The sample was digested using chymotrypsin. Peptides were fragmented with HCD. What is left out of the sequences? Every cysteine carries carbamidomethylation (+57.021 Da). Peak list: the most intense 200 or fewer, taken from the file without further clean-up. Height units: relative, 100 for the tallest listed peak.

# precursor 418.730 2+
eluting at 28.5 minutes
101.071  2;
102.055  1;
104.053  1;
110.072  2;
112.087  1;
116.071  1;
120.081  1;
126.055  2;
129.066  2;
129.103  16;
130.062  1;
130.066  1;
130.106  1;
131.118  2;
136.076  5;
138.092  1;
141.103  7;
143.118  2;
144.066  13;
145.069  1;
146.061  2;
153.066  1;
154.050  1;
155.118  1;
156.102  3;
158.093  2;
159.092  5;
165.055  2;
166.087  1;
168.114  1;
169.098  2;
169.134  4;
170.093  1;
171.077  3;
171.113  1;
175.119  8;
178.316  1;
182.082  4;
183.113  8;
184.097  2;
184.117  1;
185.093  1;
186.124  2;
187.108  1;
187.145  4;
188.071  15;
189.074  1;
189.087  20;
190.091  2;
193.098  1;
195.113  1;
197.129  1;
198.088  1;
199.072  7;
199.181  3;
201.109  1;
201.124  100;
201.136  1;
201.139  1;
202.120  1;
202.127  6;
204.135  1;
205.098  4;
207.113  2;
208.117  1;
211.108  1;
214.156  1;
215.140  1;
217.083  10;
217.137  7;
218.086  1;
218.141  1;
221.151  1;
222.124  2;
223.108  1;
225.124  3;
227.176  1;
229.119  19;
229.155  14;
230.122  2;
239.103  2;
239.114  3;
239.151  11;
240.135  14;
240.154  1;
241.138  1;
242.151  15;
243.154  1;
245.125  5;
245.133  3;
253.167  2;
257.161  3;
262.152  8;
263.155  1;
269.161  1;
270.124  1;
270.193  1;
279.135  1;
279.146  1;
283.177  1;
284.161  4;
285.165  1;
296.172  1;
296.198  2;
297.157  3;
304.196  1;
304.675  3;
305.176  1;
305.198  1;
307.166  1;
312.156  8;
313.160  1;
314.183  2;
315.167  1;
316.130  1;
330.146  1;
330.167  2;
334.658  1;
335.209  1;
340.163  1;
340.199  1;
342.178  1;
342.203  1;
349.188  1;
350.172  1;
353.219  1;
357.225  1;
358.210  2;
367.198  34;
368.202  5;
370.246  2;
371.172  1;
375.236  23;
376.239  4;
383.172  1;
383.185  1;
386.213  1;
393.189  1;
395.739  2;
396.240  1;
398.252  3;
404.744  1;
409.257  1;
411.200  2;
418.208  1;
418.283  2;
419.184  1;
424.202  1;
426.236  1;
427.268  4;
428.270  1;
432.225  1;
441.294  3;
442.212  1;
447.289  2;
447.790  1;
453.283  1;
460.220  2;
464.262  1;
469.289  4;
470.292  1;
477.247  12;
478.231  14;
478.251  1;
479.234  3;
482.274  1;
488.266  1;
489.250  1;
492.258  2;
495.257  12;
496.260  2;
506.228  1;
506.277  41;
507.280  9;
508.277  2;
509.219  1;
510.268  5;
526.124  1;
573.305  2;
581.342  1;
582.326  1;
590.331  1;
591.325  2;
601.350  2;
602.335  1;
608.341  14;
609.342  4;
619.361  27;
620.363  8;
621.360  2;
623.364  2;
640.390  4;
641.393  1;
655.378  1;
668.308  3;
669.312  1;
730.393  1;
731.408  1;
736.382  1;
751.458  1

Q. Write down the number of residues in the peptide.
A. The peptide has 7 residues.

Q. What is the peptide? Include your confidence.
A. DLIQKGY (prob. 0.99)

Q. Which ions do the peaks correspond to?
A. 101.071: imm Q, 136.076: imm Y, 182.082: y1, 201.124: a2, 211.108: b2-H2O, 229.119: b2, 230.122: b2 isotope, 239.103: y2, 304.675: y5++, 305.176: y5++ isotope, 314.183: internal QKG, 342.203: b3, 349.188: y3-H2O, 350.172: y3-NH3, 367.198: y3, 368.202: y3 isotope, 370.246: internal IQK, 427.268: internal IQKG, 428.270: internal IQKG isotope, 477.247: y4-H2O, 478.231: y4-NH3, 478.251: y4-H2O isotope, 479.234: y4-NH3 isotope, 495.257: y4, 496.260: y4 isotope, 608.341: y5, 609.342: y5 isotope, 655.378: b6

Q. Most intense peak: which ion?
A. What appears at m/z 201.124 is a2, namely the first 2 residues (DL), charge 1+, minus CO.

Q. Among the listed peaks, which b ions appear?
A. b2, b3 and b6.